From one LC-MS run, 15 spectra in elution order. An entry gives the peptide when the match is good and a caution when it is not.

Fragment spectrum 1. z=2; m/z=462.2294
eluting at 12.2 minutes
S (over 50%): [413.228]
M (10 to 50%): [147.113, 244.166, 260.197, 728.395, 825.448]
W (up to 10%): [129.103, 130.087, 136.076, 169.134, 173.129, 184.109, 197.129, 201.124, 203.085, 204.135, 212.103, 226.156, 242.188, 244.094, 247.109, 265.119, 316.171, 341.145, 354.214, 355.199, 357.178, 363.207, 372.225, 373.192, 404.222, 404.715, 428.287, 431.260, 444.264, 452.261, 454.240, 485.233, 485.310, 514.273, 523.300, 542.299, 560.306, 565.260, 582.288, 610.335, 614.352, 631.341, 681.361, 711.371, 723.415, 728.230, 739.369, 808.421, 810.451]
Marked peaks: 147.113 = y1 +K, 204.135 = y2 +G, 431.260 = y4 +NL, 560.306 = y5 +E, 631.341 = y6 +A, 316.171 = y6++, 129.103 = y1-H2O, 130.087 = y1-NH3, 542.299 = y5-H2O, 265.119 = a2, 136.076 = immonium Y
Best hit: EYAENLGK 90%
Likely interfering peptide: VPNELQPK (2+), giving 197.129 = b2, 244.166 = y2, 372.225 = y3, 485.310 = y4, 614.352 = y5, 681.361 = b6, 728.395 = y6, 825.448 = y7

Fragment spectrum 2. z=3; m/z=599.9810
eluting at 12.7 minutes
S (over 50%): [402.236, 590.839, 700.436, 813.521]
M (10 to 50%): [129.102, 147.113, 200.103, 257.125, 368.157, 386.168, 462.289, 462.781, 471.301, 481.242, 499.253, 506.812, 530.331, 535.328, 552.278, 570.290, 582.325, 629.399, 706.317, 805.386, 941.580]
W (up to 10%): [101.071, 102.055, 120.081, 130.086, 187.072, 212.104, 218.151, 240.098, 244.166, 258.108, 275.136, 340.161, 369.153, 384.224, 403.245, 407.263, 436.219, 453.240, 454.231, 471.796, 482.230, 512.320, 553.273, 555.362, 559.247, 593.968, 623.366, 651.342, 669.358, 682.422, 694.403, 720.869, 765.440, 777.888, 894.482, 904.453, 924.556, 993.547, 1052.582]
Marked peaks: 147.113 = y1 +K, 244.166 = y2 +P, 623.366 = y5 +HKN, 694.403 = y6 +A, 765.440 = y7 +A, 894.482 = y8 +E, 993.547 = y9 +V, 559.247 = b5, 706.317 = b6 +F, 805.386 = b7 +V, 904.453 = b8 +V, 720.869 = b13++, 777.888 = b14++ +N, 129.102 = y1-H2O, 130.086 = y1-NH3, 102.055 = immonium E, 120.081 = immonium F
Best hit: RSDEAFVVEAAHKNPK 90%

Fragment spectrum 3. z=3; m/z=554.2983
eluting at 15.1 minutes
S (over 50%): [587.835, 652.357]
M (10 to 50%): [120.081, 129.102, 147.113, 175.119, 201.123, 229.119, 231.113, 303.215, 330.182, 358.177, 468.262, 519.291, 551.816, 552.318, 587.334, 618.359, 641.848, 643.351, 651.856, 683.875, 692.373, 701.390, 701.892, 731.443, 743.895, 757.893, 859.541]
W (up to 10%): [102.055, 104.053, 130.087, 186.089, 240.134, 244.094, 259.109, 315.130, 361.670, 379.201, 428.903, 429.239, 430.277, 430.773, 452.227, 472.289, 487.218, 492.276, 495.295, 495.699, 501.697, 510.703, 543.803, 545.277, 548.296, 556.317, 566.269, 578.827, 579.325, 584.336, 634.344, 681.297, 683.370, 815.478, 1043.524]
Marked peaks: 147.113 = y1 +K, 379.201 = y3 +TM, 556.317 = b6, 492.276 = b10++, 584.336 = b12++ +IA, 641.848 = b13++ +D, 692.373 = b14++ +T, 757.893 = b15++ +M, 129.102 = y1-H2O, 130.087 = y1-NH3, 120.081 = b2-NH3++, 683.370 = b14-H2O++, 548.296 = p-H2O+++, 104.053 = immonium M, 683.875 = b14-H2O++ iso1
Best hit: VRGSVGVRGDIADTMK 90%

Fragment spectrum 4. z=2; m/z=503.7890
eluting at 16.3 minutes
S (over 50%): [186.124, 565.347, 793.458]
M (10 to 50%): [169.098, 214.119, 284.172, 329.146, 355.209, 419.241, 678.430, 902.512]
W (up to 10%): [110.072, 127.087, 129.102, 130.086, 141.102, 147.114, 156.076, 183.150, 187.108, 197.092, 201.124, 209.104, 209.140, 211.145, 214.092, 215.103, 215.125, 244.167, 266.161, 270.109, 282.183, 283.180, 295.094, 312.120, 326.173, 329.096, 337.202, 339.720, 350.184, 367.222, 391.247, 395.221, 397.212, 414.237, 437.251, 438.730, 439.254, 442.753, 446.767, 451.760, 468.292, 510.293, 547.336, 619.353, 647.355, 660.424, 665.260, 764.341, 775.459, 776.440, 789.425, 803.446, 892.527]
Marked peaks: 147.114 = y1 +K, 284.172 = y2 +H, 355.209 = y3 +A, 468.292 = y4 +I, 565.347 = y5 +P, 283.180 = y5++, 678.430 = y6 +I, 339.720 = y6++, 793.458 = y7 +D, 892.527 = y8 +V, 446.767 = y8++, 214.119 = b2 +NV, 329.146 = b3 +D, 129.102 = y1-H2O, 130.086 = y1-NH3, 266.161 = y2-H2O, 197.092 = b2-NH3, 312.120 = b3-NH3, 186.124 = a2, 183.150 = int IP-CO, 187.108 = int VD-CO, 209.104 = int AH, 211.145 = int IP, 215.103 = int VD, 282.183 = int PIA, 326.173 = int DIP, 419.241 = int PIAH, 439.254 = int DIPI, 110.072 = immonium H
Best hit: NVDIPIAHK 99%

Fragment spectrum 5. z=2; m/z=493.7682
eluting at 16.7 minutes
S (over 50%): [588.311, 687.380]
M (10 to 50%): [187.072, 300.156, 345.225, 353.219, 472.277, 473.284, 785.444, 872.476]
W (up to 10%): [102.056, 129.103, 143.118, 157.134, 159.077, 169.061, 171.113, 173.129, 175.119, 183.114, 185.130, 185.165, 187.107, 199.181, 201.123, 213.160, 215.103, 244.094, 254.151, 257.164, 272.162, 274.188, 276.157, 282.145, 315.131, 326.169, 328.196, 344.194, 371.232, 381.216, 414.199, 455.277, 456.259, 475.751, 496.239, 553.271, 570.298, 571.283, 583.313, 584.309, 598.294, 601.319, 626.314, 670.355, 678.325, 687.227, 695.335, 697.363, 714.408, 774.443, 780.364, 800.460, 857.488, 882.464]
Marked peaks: 175.119 = y1 +R, 274.188 = y2 +V, 345.225 = y3 +A, 473.284 = y4 +Q, 588.311 = y5 +D, 687.380 = y6 +V, 344.194 = y6++, 800.460 = y7 +L, 857.488 = y8 +G, 187.072 = b2 +EG, 300.156 = b3 +L, 257.164 = y2-NH3, 328.196 = y3-NH3, 455.277 = y4-H2O, 456.259 = y4-NH3, 570.298 = y5-H2O, 571.283 = y5-NH3, 670.355 = y6-NH3, 169.061 = b2-H2O, 282.145 = b3-H2O, 381.216 = b4-H2O, 496.239 = b5-H2O, 695.335 = b7-H2O, 102.056 = a1, 159.077 = a2, 272.162 = a3, 143.118 = int GL-CO, 171.113 = int GL, 185.165 = int LV-CO, 187.107 = int VD-CO, 213.160 = int LV, 215.103 = int VD, 244.094 = int DQ, 315.131 = int DQA, 414.199 = int VDQA
Best hit: EGLVDQAVR 99%
Likely interfering peptide: LSAIEPVEK (2+), giving 201.123 = b2, 276.157 = y2, 472.277 = y4, 601.319 = y5, 714.408 = y6, 785.444 = y7, 872.476 = y8

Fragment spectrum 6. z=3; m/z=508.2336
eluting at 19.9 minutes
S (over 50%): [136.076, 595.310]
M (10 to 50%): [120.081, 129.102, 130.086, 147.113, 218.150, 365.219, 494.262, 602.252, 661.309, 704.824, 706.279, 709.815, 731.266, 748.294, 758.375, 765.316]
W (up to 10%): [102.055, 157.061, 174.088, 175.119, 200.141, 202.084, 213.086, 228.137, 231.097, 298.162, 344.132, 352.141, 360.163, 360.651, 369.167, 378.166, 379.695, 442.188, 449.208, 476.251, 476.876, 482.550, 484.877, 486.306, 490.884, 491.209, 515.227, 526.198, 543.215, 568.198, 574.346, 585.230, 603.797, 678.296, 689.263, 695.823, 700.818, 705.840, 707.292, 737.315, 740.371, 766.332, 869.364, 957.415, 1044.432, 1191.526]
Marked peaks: 147.113 = y1 +K, 218.150 = y2 +A, 365.219 = y3 +F, 494.262 = y4 +E, 595.310 = y5 +T, 298.162 = y5++, 758.375 = y6 +Y, 379.695 = y6++, 603.797 = y9++ +REY, 661.309 = y10++ +D, 704.824 = y11++ +S, 202.084 = b2 +NS, 602.252 = b5 +DRE, 765.316 = b6 +Y, 129.102 = y1-H2O, 130.086 = y1-NH3, 200.141 = y2-H2O, 476.251 = y4-H2O, 740.371 = y6-H2O, 695.823 = y11-H2O++, 585.230 = b5-NH3, 748.294 = b6-NH3, 174.088 = a2, 213.086 = int TE-H2O, 231.097 = int TE, 378.166 = int TEF, 102.055 = immonium E, 120.081 = immonium F, 136.076 = immonium Y
Best hit: NSDREYYTEFAK 99%

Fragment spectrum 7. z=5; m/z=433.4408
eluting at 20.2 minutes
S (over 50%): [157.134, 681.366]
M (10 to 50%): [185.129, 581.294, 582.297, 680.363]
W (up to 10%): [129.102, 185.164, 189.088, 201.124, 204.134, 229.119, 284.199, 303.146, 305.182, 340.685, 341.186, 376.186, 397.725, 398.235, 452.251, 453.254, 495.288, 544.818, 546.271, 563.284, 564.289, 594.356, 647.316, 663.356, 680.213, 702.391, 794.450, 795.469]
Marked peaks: 795.469 = y6, 495.288 = y8++ +GH, 544.818 = y9++ +V, 594.356 = y10++ +V, 702.391 = y12++ +SE, 546.271 = b4, 647.316 = b5 +T, 303.146 = b2-NH3
Best hit: YRPETLSEVVGHHEIIKR 90%
Likely interfering peptide: AIVEFTGK (2+), giving 185.129 = b2, 204.134 = y2, 284.199 = b3, 305.182 = y3, 452.251 = y4, 581.294 = y5, 680.363 = y6

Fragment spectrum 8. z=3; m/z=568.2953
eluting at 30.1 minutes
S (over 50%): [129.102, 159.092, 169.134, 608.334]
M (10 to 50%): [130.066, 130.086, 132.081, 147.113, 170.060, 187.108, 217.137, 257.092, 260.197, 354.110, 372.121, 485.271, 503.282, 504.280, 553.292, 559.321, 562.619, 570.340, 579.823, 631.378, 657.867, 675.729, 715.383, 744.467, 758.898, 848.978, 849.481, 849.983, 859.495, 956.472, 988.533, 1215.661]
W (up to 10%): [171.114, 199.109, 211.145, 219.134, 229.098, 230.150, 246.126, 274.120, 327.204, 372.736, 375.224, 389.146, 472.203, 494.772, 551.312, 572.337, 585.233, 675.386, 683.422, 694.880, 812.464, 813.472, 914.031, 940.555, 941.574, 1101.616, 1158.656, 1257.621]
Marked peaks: 147.113 = y1 +K, 260.197 = y2 +L, 375.224 = y3 +D, 503.282 = y4 +Q, 631.378 = y5 +K, 744.467 = y6 +I, 372.736 = y6++, 859.495 = y7 +D, 988.533 = y8 +E, 494.772 = y8++, 1101.616 = y9 +L, 551.312 = y9++, 579.823 = y10++ +G, 1215.661 = y11 +G, 608.334 = y11++, 657.867 = y12++ +V, 715.383 = y13++ +D, 758.898 = y14++ +S, 274.120 = b2 +WS, 389.146 = b3 +D, 129.102 = y1-H2O, 130.086 = y1-NH3, 485.271 = y4-H2O, 246.126 = a2, 562.619 = p-NH3+++, 171.114 = int GL, 327.204 = int VGGL, 159.092 = immonium W
Best hit: WSDVGGLEDIKQDLK 99%
Likely interfering peptide: LMPTKPLVMESVKEIPQLGR (4+), giving 570.340 = y5, 683.422 = y6, 812.464 = y7, 940.555 = y8

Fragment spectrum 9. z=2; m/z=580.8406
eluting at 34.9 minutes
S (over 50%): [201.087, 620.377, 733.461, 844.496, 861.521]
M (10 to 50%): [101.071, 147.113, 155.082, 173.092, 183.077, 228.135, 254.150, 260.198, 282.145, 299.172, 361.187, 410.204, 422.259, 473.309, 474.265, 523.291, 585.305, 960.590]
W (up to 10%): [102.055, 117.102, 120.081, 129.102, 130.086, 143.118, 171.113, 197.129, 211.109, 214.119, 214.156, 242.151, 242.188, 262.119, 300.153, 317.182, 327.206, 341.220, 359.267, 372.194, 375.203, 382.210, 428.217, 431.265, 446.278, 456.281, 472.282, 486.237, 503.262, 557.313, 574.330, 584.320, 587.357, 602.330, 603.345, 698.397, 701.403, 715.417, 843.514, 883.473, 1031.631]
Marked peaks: 147.113 = y1 +K, 260.198 = y2 +L, 359.267 = y3 +V, 473.309 = y4 +N, 620.377 = y5 +F, 733.461 = y6 +L, 861.521 = y7 +Q, 431.265 = y7++, 960.590 = y8 +V, 1031.631 = y9 +A, 201.087 = b2 +EA, 300.153 = b3 +V, 428.217 = b4 +Q, 129.102 = y1-H2O, 130.086 = y1-NH3, 242.188 = y2-H2O, 456.281 = y4-NH3, 603.345 = y5-NH3, 844.496 = y7-NH3, 472.282 = y8-NH3++, 183.077 = b2-H2O, 282.145 = b3-H2O, 410.204 = b4-H2O, 523.291 = b5-H2O, 883.473 = b8-H2O, 102.055 = a1, 173.092 = a2, 143.118 = int AV-CO, 171.113 = int AV, 214.119 = int NV, 214.156 = int QL-CO, 228.135 = int VQ, 242.151 = int QL, 262.119 = int FN, 299.172 = int AVQ, 341.220 = int VQL, 361.187 = int FNV, 375.203 = int LFN, 503.262 = int QLFN, 101.071 = immonium Q, 120.081 = immonium F
Best hit: EAVQLFNVLK 99%

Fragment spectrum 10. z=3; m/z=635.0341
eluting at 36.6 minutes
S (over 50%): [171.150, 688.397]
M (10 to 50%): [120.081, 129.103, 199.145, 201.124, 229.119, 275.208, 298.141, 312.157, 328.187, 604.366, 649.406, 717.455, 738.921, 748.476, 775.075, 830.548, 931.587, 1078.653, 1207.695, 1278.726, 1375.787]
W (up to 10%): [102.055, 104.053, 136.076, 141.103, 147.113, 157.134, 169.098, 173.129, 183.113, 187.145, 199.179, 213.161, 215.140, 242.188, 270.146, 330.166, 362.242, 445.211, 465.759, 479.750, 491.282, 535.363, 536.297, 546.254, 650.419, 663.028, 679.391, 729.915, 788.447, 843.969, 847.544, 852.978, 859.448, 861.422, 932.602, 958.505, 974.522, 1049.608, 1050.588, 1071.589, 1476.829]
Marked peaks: 147.113 = y1 +K, 275.208 = y2 +K, 362.242 = y3 +S, 491.282 = y4 +E, 604.366 = y5 +I, 717.455 = y6 +I, 931.587 = y8 +TI, 1078.653 = y9 +F, 1207.695 = y10 +E, 1278.726 = y11 +A, 1375.787 = y12 +P, 688.397 = y12++, 1476.829 = y13 +T, 738.921 = y13++, 788.447 = y14++ +V, 852.978 = y15++ +E, 199.145 = b2 +VV, 328.187 = b3 +E, 129.103 = y1-H2O, 679.391 = y12-H2O++, 729.915 = y13-H2O++, 843.969 = y15-H2O++, 171.150 = a2, 141.103 = int PA-CO, 169.098 = int PA, 173.129 = int VT-CO, 183.113 = int VT-H2O, 187.145 = int TI-CO, 201.124 = int VT, 215.140 = int TI, 229.119 = int VE, 270.146 = int TPA, 298.141 = int PAE, 312.157 = int EVT-H2O, 330.166 = int EVT, 445.211 = int PAEF, 546.254 = int PAEFT, 102.055 = immonium E, 120.081 = immonium F
Best hit: VVEVTPAEFTIIIESKK 99%

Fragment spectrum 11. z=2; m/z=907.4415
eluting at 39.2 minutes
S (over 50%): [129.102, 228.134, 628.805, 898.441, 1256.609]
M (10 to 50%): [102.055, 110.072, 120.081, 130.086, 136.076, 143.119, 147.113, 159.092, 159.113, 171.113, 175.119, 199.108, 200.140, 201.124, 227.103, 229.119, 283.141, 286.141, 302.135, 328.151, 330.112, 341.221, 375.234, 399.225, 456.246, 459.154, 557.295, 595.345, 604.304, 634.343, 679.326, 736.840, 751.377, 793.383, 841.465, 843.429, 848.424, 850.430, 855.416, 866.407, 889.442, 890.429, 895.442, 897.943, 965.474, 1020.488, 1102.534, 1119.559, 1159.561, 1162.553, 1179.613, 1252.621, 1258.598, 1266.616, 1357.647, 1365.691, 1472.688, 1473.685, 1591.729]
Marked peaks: 147.113 = y1 +K, 595.345 = y5, 1179.613 = y10, 1365.691 = y11 +W, 302.135 = b3 +SVD, 129.102 = y1-H2O, 130.086 = y1-NH3, 855.416 = y14-NH3++, 159.113 = a2, 898.441 = p-H2O++, 102.055 = immonium E, 120.081 = immonium F, 136.076 = immonium Y, 159.092 = immonium W
Best hit: SVDFWNNNEITYALK 90%

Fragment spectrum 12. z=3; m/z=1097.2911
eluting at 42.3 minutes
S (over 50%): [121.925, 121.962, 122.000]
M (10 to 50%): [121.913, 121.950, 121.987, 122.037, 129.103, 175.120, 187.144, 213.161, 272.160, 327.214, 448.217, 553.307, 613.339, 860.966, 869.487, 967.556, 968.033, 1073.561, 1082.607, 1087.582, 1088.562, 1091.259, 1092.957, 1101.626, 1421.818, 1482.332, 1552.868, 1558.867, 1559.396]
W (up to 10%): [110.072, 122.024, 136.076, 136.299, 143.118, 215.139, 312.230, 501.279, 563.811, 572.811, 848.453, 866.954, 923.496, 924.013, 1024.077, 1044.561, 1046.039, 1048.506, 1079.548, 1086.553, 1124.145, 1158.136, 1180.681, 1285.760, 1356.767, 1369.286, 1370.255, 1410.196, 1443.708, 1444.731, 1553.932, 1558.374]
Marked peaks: 175.120 = y1 +R, 448.217 = y4 +SGE, 1088.562 = y10, 869.487 = y16++, 967.556 = y18++ +PV, 1024.077 = y19++ +L, 1124.145 = y21++ +TV, 1180.681 = y22++ +L, 1369.286 = y25++ +FMV, 1482.332 = y27++ +PE, 327.214 = b3 +VAR, 553.307 = b5 +PE, 572.811 = b10++, 1356.767 = b12 +VL, 1552.868 = b14 +PV, 1101.626 = b20++, 1421.818 = b26++, 1558.374 = b29++ +SGE, 860.966 = y16-NH3++, 563.811 = b10-H2O++, 613.339 = b11-H2O++, 143.118 = a2, 1091.259 = p-H2O+++, 1558.867 = b29++ iso1
Best hit: VARPEFMVLTVLPVPPVTVRPSITLESGER 90%

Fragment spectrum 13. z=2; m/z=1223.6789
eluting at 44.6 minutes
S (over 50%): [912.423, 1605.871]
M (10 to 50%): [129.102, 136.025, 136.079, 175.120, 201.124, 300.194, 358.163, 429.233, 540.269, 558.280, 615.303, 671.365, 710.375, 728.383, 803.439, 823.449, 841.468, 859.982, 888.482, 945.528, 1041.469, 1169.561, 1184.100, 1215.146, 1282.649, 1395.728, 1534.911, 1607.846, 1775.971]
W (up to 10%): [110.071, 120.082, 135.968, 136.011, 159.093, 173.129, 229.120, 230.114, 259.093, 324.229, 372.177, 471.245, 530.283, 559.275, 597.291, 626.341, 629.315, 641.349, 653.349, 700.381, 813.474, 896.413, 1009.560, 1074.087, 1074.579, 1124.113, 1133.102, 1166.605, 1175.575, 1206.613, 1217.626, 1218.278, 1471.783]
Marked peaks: 175.120 = y1 +R, 540.269 = y4 +FSM, 912.423 = y8, 1041.469 = y9 +E, 1169.561 = y10 +K, 1282.649 = y11 +L, 1395.728 = y12 +I, 1605.871 = y14 +PL, 803.439 = y14++, 859.982 = y15++ +L, 1775.971 = y16 +G, 888.482 = y16++, 1009.560 = y18++ +EI, 1074.087 = y19++ +E, 201.124 = b2 +SI, 300.194 = b3 +V, 429.233 = b4 +E, 558.280 = b5 +E, 671.365 = b6 +I, 728.383 = b7 +G, 841.468 = b8 +L, 1534.911 = b14, 653.349 = b6-H2O, 710.375 = b7-H2O, 823.449 = b8-H2O, 945.528 = b18-NH3++, 173.129 = a2, 530.283 = a5, 813.474 = a8, 1215.146 = p-NH3++, 229.120 = int VE, 259.093 = int EE, 324.229 = int LPL, 358.163 = int VEE, 372.177 = int EEI, 471.245 = int IVEE, 120.082 = immonium F
Best hit: SIVEEIGLPLILKEPSTSFSMR 50% / SIVEELGLPLILKEPSTSFSMR 50%
The sequence fits with Ile and with Leu.

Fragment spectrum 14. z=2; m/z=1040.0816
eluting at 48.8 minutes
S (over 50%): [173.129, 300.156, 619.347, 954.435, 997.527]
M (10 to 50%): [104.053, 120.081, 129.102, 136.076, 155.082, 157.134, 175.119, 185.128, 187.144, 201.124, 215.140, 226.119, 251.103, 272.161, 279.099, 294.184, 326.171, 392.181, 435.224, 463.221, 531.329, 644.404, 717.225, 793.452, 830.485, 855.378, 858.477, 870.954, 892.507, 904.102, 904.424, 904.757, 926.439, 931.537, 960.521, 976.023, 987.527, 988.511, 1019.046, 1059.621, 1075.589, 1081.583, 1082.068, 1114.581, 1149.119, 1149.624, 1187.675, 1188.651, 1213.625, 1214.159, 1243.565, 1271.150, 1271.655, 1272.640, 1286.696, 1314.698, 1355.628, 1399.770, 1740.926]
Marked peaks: 175.119 = y1 +R, 1286.696 = y11, 1399.770 = y12 +I, 976.023 = y17++, 793.452 = b7
Best hit: KHETLAIVEEALTIIENR 60%

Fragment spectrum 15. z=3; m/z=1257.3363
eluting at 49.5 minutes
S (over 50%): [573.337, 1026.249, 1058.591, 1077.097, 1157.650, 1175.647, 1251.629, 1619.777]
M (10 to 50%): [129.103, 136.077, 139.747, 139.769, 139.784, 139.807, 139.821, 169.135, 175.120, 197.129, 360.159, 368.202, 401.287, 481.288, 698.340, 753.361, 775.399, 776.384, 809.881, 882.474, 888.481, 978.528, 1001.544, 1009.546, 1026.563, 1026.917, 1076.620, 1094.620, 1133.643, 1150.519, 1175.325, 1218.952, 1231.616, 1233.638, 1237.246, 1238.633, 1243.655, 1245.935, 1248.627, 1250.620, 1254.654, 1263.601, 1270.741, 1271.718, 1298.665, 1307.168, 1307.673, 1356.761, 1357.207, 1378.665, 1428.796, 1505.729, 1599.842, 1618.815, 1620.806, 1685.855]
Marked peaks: 175.120 = y1 +R, 401.287 = y3 +IL, 573.337 = y5 +GD, 775.399 = y7 +SD, 888.481 = y8 +L, 1001.544 = y9 +I, 1058.591 = y10 +G, 1157.650 = y11 +V, 1270.741 = y12 +L, 978.528 = y18++, 1076.620 = y20++ +PV, 360.159 = b3 +MDL, 1150.519 = b10, 1263.601 = b11 +I, 1505.729 = b13 +NQ, 753.361 = b13++, 1618.815 = b14 +L, 1250.620 = b22++, 1307.168 = b23++ +L, 1298.665 = b23-NH3++, 136.077 = immonium Y, 1307.673 = b23++ iso1
Best hit: MDLYGDGREIINQLPVINSENKLVGILSDGDILR 90%

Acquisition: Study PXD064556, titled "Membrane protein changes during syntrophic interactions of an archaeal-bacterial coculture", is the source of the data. The study's record names Nitratidesulfovibrio vulgaris str. Hildenborough and Methanococcus maripaludis S2. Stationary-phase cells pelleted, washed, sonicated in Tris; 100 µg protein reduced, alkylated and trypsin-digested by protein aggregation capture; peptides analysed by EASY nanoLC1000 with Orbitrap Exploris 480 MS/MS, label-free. Sample details: treatment: monoculture; material: whole cells; medium: CCMA medium, anaerobic, 37 °C; time: stationary phase. The peptides result from digestion with trypsin. The peptide ions were fragmented by HCD; the mass spectrometer was Orbitrap Exploris 480.